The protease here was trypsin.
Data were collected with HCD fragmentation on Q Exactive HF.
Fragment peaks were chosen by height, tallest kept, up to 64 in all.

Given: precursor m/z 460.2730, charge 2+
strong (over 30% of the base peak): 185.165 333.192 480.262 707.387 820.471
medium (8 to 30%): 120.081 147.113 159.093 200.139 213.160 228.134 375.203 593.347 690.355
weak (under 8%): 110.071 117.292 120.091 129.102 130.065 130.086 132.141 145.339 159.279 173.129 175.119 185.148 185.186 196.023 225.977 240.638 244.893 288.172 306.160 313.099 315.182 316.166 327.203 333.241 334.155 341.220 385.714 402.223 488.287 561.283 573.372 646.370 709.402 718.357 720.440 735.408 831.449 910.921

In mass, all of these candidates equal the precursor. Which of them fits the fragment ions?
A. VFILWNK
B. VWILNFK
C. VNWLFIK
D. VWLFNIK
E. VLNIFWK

Choice E, VLNIFWK.

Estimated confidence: very high
Matched peaks: 185.165 = a2 | 707.387 = y5 | 480.262 = y3 | 820.471 = y6 | 333.192 = y2 | 120.081 = imm F | 213.160 = b2 | 228.134 = LN internal | 375.203 = NIF internal | 593.347 = y4 | 147.113 = y1 | 200.139 = LN-CO internal | 159.093 = imm W | 690.355 = y5-NH3 | 129.102 = y1-H2O | 327.203 = b3 | 130.086 = y1-NH3 | 306.160 = FW-CO internal | 334.155 = FW internal | 341.220 = LNI internal | 561.283 = NIFW internal | 315.182 = y2-H2O | 316.166 = y2-NH3 | 488.287 = LNIF internal | 402.223 = y6-NH3++